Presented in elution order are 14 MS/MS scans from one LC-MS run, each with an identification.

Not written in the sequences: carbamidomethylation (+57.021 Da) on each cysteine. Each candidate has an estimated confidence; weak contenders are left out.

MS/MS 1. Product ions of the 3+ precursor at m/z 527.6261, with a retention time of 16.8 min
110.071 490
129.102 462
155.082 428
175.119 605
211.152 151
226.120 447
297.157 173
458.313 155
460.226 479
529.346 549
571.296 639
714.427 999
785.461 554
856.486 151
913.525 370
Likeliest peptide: NRDGKPGAAGQALAVR
Reliability: 0.99
Also possible: none in contention
Modified residues: none
Chemical formula: C65H113N25O21
Calculated monoisotopic mass: 1579.8543 Da
Bond coverage: 7 of 15
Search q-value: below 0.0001
Protein match: Eukaryotic translation initiation factor 3 subunit K (BN1205_072805, A0A125YTI3)
Protein's organism: Toxoplasma gondii
Observed mass: 1579.856 Da
Ions assigned: 155.08 internal PG; 175.12 y1; 226.12 internal PGA; 297.16 internal PGAA; 458.31 y4; 529.35 y5; 571.30 b5; 714.43 y7; 785.46 y8; 913.53 y10

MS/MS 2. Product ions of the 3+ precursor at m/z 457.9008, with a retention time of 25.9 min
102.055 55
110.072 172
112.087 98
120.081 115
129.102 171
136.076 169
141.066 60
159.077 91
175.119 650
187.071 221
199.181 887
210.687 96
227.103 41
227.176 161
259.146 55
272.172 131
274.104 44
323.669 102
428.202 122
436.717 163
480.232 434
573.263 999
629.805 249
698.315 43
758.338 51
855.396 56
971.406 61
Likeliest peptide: LLGESPEEARDR
Reliability: 0.99
Also possible: none in contention
Modified residues: none
Chemical formula: C56H94N18O22
Calculated monoisotopic mass: 1370.6790 Da
Bond coverage: 7 of 11
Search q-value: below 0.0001
Observed mass: 1370.681 Da
Ions assigned: 102.06 immonium E; 112.09 immonium R-NH3; 159.08 internal GE-CO; 175.12 y1; 187.07 internal GE; 199.18 a2; 227.10 internal PE; 227.18 b2; 259.15 y4++; 274.10 internal GES; 323.67 y5++; 428.20 y7-NH3++; 436.72 y7++; 480.23 y8++; 573.26 y10++; 629.81 y11++; 698.32 internal PEEARD; 758.34 y6-NH3

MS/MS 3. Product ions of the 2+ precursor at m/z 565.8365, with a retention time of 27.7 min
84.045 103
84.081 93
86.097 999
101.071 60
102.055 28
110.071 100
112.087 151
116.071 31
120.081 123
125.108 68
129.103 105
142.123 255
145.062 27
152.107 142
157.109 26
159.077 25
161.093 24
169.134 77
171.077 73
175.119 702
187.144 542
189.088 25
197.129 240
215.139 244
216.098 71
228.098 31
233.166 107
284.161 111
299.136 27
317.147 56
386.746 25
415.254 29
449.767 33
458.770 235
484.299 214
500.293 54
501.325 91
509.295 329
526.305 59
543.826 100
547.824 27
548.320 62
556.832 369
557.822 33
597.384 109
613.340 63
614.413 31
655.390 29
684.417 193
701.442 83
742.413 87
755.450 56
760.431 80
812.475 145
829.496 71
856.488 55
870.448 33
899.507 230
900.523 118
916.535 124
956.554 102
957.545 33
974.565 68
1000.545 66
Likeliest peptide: LTSGASLGLRR
Reliability: 0.99
Also possible: none in contention
Modified residues: none
Chemical formula: C47H87N17O15
Calculated monoisotopic mass: 1129.6568 Da
Bond coverage: 8 of 10
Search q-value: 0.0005
Observed mass: 1129.658 Da
Ions assigned: 86.10 immonium L/I; 112.09 immonium R-NH3; 145.06 internal SG; 157.11 y1-H2O; 159.08 internal AS; 161.09 internal TS-CO; 171.08 internal TS-H2O; 175.12 y1; 187.14 a2; 189.09 internal TS; 197.13 b2-H2O; 215.14 b2; 216.10 internal SGA; 284.16 b3-H2O; 317.15 internal TSGA; 386.75 y7++; 415.25 y8++; 449.77 y9-H2O++; 458.77 y9++; 484.30 y4-NH3; 500.29 y10-H2O++; 501.33 y4; 509.30 y10++; 556.83 precursor-H2O++; 597.38 y5-NH3; 614.41 y5; 684.42 y6-NH3; 701.44 y6; 755.45 y7-NH3; 812.48 y8-NH3; 829.50 y8; 899.51 y9-NH3; 916.54 y9; 956.55 b10; 1000.55 y10-NH3

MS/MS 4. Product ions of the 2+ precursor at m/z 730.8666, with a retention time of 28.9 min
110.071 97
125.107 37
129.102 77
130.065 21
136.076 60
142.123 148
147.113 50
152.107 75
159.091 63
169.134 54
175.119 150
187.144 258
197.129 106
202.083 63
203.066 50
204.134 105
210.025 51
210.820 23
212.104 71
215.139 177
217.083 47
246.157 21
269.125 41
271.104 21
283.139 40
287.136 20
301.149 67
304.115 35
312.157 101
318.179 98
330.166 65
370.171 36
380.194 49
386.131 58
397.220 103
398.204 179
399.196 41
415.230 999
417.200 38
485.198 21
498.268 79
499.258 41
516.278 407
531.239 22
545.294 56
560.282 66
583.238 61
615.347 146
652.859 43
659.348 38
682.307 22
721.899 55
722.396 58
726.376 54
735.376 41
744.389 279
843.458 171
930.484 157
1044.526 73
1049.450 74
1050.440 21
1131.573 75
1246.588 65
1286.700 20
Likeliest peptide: LTDSNSVEVTPNGK
Reliability: 0.99
Also possible: none in contention
Modified residues: none
Chemical formula: C60H101N17O25
Calculated monoisotopic mass: 1459.7155 Da
Bond coverage: 12 of 13
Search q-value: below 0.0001
Protein match: Dihydrolipoyl dehydrogenase (BN1205_043130, B9QF24)
Protein's organism: Toxoplasma gondii
Observed mass: 1459.719 Da
Ions assigned: 129.10 y1-H2O; 147.11 y1; 187.14 a2; 197.13 b2-H2O; 202.08 internal SN; 203.07 internal DS; 204.13 y2; 212.10 internal PN; 215.14 b2; 217.08 internal TD; 269.13 internal PNG; 301.15 y3-NH3; 304.12 internal TDS; 312.16 b3-H2O; 318.18 y3; 330.17 b3; 370.17 internal TPNG; 397.22 y4-H2O; 398.20 y4-NH3; 415.23 y4; 417.20 b4; 498.27 y5-H2O; 499.26 y5-NH3; 516.28 y5; 531.24 b5; 615.35 y6; 726.38 y7-H2O; 744.39 y7; 843.46 y8; 930.48 y9; 1044.53 y10; 1131.57 y11; 1246.59 y12

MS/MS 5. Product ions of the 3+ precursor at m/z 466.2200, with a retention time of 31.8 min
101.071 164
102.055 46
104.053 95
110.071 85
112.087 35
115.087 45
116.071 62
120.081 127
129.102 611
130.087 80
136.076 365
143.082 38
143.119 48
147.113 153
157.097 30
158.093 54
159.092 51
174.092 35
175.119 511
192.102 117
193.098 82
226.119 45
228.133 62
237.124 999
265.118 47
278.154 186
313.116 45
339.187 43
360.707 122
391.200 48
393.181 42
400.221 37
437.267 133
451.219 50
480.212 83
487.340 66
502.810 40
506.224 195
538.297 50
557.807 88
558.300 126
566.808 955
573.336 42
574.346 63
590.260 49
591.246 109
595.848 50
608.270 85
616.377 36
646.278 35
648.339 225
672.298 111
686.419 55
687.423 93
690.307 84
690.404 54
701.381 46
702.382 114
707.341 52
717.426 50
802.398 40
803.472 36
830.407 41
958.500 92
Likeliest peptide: KFDDPSVQSDMK
Reliability: 0.99
Also possible: none in contention
Modified residues: none
Chemical formula: C59H93N15O22S
Calculated monoisotopic mass: 1395.6340 Da
Bond coverage: 8 of 11
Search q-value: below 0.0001
Protein match: Heat shock protein 70, putative (BN1205_021100, A0A0F7V4M1)
Protein's organism: Toxoplasma gondii
Observed mass: 1395.638 Da
Ions assigned: 101.07 immonium Q; 104.05 immonium M; 120.08 immonium F; 129.10 y1-H2O; 130.09 y1-NH3; 147.11 y1; 278.15 y2; 391.20 b3; 393.18 y3; 480.21 y4; 506.22 b4; 590.26 y5-H2O; 591.25 y5-NH3; 608.27 y5; 672.30 b6-H2O; 690.31 b6; 707.34 y6

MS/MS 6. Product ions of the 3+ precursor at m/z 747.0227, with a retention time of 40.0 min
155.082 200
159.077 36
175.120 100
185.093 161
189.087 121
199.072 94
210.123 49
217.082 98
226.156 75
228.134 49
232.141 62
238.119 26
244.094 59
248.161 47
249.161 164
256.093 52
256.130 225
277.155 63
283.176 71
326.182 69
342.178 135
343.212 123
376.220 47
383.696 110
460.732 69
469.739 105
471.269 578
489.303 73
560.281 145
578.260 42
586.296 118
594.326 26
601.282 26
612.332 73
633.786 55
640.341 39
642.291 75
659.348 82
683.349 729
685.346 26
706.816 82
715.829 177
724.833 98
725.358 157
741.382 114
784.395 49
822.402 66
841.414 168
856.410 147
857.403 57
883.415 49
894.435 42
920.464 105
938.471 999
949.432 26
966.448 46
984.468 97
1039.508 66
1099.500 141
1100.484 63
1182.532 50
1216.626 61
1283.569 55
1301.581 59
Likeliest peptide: DTGPKLEDQDTTPGTPDGAPAR
Reliability: 0.99
Also possible: none in contention
Modified residues: none
Chemical formula: C92H147N27O38
Calculated monoisotopic mass: 2238.0400 Da
Bond coverage: 15 of 21
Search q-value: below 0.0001
Protein match: Acetyl-coA carboxylase (BN1205_071180, V4YZX5)
Protein's organism: Toxoplasma gondii
Observed mass: 2238.046 Da
Ions assigned: 155.08 internal GP; 159.08 internal TG; 175.12 y1; 189.09 a2; 199.07 b2-H2O; 217.08 b2; 226.16 internal PK; 238.12 internal TGP-H2O; 244.09 internal DQ; 256.09 b3-H2O; 256.13 internal TGP; 283.18 internal GPK; 326.18 y3-NH3; 342.18 y7++; 343.21 y3; 383.70 y8-H2O++; 460.73 y10-H2O++; 469.74 y10++; 471.27 y5; 586.30 y6; 594.33 b6-H2O; 612.33 b6; 642.29 b12-H2O++; 683.35 y7; 741.38 b7; 784.40 y8; 841.41 y9; 856.41 b8; 920.46 y10-H2O; 938.47 y10; 966.45 b9-H2O; 984.47 b9; 1039.51 y11; 1099.50 b10; 1182.53 b11-H2O; 1283.57 b12-H2O; 1301.58 b12

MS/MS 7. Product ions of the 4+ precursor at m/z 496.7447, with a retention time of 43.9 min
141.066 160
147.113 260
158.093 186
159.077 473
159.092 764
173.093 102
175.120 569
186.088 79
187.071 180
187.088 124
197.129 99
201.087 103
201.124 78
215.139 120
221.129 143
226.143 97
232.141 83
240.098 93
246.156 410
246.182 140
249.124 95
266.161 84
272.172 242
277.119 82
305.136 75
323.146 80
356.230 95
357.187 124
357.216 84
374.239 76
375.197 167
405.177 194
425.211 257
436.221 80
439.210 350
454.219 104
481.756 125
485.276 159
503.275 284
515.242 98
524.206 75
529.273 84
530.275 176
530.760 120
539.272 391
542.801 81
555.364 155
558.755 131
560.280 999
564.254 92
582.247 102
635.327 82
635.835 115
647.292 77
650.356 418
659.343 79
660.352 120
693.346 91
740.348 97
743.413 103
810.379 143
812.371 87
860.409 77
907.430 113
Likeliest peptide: HKNVTCHLSPCFEQVK
Reliability: 0.99
Also possible: none in contention
Modified residues: only the fixed ones
Chemical formula: C85H134N26O25S2
Calculated monoisotopic mass: 1982.9455 Da
Bond coverage: 10 of 15
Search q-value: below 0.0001
Protein match: Small ribosomal subunit protein uS17 (BN1205_067990, B9PMU7)
Protein's organism: Toxoplasma gondii
Observed mass: 1982.950 Da
Ions assigned: 147.11 y1; 246.18 y2; 266.16 b2; 356.23 y3-H2O; 357.22 y3-NH3; 374.24 y3; 405.18 internal FEQ; 439.21 b7++; 454.22 y7++; 485.28 y4-H2O; 503.28 y4; 530.76 b9-NH3++; 539.27 b9++; 650.36 y5; 740.35 b6; 810.38 y6; 907.43 y7

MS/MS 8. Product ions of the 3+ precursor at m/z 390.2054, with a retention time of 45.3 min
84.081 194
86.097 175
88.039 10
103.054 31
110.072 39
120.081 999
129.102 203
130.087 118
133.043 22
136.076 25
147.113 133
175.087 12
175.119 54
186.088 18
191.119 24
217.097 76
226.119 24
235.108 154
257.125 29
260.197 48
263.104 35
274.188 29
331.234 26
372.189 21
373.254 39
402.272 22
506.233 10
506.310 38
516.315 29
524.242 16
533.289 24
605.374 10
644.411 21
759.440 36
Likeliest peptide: FDFDKNAALK
Reliability: 0.99
Also possible: none in contention
Modified residues: none
Chemical formula: C54H81N13O16
Calculated monoisotopic mass: 1167.5924 Da
Bond coverage: 8 of 9
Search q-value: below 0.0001
Protein match: Elongation factor 2, putative (BN1205_043820, B6KID3)
Protein's organism: Toxoplasma gondii
Observed mass: 1167.594 Da
Ions assigned: 84.08 immonium K-NH3; 86.10 immonium L/I; 88.04 immonium D; 120.08 immonium F; 129.10 y1-H2O; 130.09 y1-NH3; 147.11 y1; 186.09 internal NA; 235.11 a2; 257.13 internal NAA; 260.20 y2; 263.10 b2; 331.23 y3; 402.27 y4; 516.32 y5; 644.41 y6; 759.44 y7

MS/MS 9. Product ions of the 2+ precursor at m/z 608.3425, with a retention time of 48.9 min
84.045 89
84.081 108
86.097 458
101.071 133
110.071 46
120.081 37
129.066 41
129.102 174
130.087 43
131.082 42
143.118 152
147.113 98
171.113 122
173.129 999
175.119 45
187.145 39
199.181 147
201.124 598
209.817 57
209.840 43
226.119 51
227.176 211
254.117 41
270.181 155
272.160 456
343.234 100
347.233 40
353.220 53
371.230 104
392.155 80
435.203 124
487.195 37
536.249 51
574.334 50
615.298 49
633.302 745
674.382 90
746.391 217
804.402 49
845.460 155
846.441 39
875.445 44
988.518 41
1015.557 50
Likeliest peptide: TVAVVLPTCQK
Reliability: 0.99
Also possible: none in contention
Modified residues: only the fixed ones
Chemical formula: C53H94N14O16S
Calculated monoisotopic mass: 1214.6693 Da
Bond coverage: 8 of 10
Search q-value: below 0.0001
Observed mass: 1214.670 Da
Ions assigned: 84.05 immonium Q-NH3; 84.08 immonium K-NH3; 86.10 immonium L/I; 101.07 immonium Q; 129.10 y1-H2O; 130.09 y1-NH3; 143.12 internal VA-CO; 147.11 y1; 171.11 internal VA; 173.13 a2; 201.12 b2; 270.18 internal VAV; 272.16 b3; 343.23 a4; 353.22 b4-H2O; 371.23 b4; 435.20 y3; 487.20 internal PTCQ; 536.25 y4; 615.30 y5-H2O; 633.30 y5; 746.39 y6; 845.46 y7; 1015.56 y9

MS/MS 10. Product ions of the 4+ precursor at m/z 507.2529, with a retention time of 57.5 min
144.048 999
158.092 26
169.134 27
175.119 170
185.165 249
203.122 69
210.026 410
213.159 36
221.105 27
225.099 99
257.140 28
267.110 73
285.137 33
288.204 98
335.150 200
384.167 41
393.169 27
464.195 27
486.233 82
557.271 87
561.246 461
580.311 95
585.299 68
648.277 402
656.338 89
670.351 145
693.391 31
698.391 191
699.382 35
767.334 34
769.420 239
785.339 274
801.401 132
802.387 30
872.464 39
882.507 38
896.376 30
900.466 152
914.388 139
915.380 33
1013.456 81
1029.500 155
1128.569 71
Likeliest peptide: LVDRVDALMVEHSPECR
Reliability: 0.99
Also possible: none in contention
Modified residues: only the fixed ones
Chemical formula: C84H140N26O28S2
Calculated monoisotopic mass: 2024.9772 Da
Bond coverage: 12 of 16
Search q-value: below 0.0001
Protein match: fructose-bisphosphatase (BN1205_004290, A0A0F7VES8)
Protein's organism: Toxoplasma gondii
Observed mass: 2024.982 Da
Ions assigned: 158.09 y1-NH3; 175.12 y1; 185.17 a2; 213.16 b2; 225.10 internal HS; 267.11 internal EH; 335.15 y2; 384.17 y6-H2O++; 393.17 y6++; 464.20 y3; 486.23 internal DRVD; 561.25 y4; 648.28 y5; 698.39 b6; 767.33 y6-H2O; 769.42 b7; 785.34 y6; 882.51 b8; 896.38 y7-H2O; 914.39 y7; 1013.46 y8

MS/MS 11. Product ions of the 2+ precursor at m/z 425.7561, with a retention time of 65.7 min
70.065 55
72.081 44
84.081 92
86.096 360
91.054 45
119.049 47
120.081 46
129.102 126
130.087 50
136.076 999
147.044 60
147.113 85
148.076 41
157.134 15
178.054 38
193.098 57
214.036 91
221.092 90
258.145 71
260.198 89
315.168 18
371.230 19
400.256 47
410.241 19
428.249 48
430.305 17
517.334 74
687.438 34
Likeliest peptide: YGLSGLLK
Reliability: 0.99
Also possible: none in contention
Modified residues: none
Chemical formula: C40H67N9O11
Calculated monoisotopic mass: 849.4960 Da
Bond coverage: 6 of 7
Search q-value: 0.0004
Protein match: CCT-theta (BN1205_035610, A0A125YSE3)
Protein's organism: Toxoplasma gondii
Observed mass: 849.498 Da
Ions assigned: 84.08 immonium K-NH3; 86.10 immonium L/I; 129.10 y1-H2O; 130.09 y1-NH3; 136.08 immonium Y; 147.11 y1; 193.10 a2; 221.09 b2; 258.15 internal GLS; 260.20 y2; 315.17 internal GLSG; 371.23 internal LSGL; 430.31 y4; 517.33 y5; 687.44 y7

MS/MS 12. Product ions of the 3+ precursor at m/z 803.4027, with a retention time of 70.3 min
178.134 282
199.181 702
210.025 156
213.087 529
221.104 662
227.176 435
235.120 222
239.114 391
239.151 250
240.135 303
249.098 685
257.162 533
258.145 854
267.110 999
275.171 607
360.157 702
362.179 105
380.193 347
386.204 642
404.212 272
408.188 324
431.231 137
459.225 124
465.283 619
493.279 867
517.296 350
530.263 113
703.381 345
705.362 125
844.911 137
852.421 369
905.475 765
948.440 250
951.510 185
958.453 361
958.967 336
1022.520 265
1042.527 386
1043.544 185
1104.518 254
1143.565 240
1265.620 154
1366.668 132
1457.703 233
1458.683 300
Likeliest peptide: ILEHPDFVANETHTTWLEQK
Reliability: 0.99
Also possible: none in contention
Modified residues: none
Chemical formula: C109H162N28O34
Calculated monoisotopic mass: 2407.1808 Da
Bond coverage: 13 of 19
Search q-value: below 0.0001
Protein match: Acetyl-coA carboxylase (BN1205_071180, V4YZX5)
Protein's organism: Toxoplasma gondii
Observed mass: 2407.186 Da
Ions assigned: 199.18 a2; 213.09 internal PD; 221.10 internal TH-H2O; 227.18 b2; 235.12 internal HP; 239.11 internal TH; 249.10 internal EH-H2O; 257.16 y2-H2O; 258.15 y2-NH3; 267.11 internal EH; 275.17 y2; 360.16 internal PDF; 380.19 internal LEH; 386.20 y3-H2O; 404.21 y3; 459.23 internal PDFV; 465.28 a4; 493.28 b4; 517.30 y4; 530.26 internal TWLE; 703.38 y5; 705.36 b6; 844.91 b15-NH3++; 852.42 b7; 905.48 y7; 951.51 b8; 958.45 y16++; 1022.52 b9; 1042.53 y8; 1143.57 y9; 1265.62 b11; 1366.67 b12; 1457.70 y12

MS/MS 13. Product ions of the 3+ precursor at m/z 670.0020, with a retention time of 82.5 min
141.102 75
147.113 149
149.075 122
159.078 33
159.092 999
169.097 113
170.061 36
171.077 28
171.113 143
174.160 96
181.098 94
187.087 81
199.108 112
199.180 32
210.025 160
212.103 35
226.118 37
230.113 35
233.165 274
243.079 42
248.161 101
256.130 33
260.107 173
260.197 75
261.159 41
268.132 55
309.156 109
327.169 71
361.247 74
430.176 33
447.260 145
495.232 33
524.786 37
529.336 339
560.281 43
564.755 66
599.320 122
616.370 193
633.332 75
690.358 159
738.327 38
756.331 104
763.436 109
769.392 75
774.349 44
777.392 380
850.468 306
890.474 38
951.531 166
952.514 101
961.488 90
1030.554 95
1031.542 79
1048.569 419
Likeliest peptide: MQTSPAGTWPTSFSPALTK
Reliability: 0.99
Also possible: none in contention
Modified residues: none
Chemical formula: C90H138N22O28S
Calculated monoisotopic mass: 2006.9772 Da
Bond coverage: 10 of 18
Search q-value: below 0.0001
Protein match: Phosphate carrier protein, putative (BN1205_029620, B9PRN1)
Protein's organism: Toxoplasma gondii
Observed mass: 2006.984 Da
Ions assigned: 141.10 internal PA-CO; 147.11 y1; 159.08 internal GT; 159.09 immonium W; 169.10 internal PA; 171.11 internal PT-CO; 181.10 internal PT-H2O; 199.11 internal PT; 212.10 internal QT-H2O; 226.12 internal PAG; 230.11 internal QT; 243.08 b2-NH3; 248.16 y2; 256.13 internal SPA; 260.11 b2; 327.17 internal PAGT; 361.25 y3; 430.18 b4-H2O; 524.79 y10++; 529.34 y5; 616.37 y6; 756.33 b8-H2O; 763.44 y7; 774.35 b8; 850.47 y8; 1030.55 y10-H2O; 1031.54 y10-NH3; 1048.57 y10

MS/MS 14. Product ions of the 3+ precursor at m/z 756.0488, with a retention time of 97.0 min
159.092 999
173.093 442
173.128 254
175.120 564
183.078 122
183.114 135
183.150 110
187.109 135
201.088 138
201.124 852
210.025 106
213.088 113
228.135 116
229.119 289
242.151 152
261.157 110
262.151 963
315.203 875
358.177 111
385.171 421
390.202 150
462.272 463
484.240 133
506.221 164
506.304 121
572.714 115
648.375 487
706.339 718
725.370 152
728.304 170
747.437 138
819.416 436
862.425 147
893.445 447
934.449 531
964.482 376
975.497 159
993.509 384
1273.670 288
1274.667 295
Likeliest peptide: ATETVSSLQENIDMVSVFPAK
Reliability: 0.90
Also possible: none in contention
Modified residues: none
Chemical formula: C98H160N24O35S
Calculated monoisotopic mass: 2265.1199 Da
Bond coverage: 6 of 20
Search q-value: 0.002
Protein match: Signal recognition particle receptor subunit beta (BN1205_081830, B9QEY3)
Protein's organism: Toxoplasma gondii
Observed mass: 2265.125 Da
Ions assigned: 173.09 b2; 201.12 y2-NH3; 315.20 y3; 385.17 b4-H2O; 462.27 y4; 484.24 b5-H2O; 648.38 y6; 747.44 y7; 975.50 y9-H2O; 993.51 y9

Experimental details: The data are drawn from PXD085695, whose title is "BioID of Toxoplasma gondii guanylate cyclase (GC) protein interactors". The material is from Toxoplasma gondii RH. Tachyzoites grown in HFF with 160 µM biotin for 18 h, lysed in RIPA; streptavidin magnetic bead capture, stringent washes, on-bead trypsin digestion; nanoLC-MS/MS on CSH C18 (2 h gradient), Q Exactive HF. Recorded for this sample: strain: RH; material: tachyzoites (purified from human foreskin fibroblasts); treatment: biotin 160 µM; time: 18 h; medium: D10 medium on human foreskin fibroblasts; extract: streptavidin pull-down of biotinylated proteins, on-bead trypsin digest. Protease used: trypsin.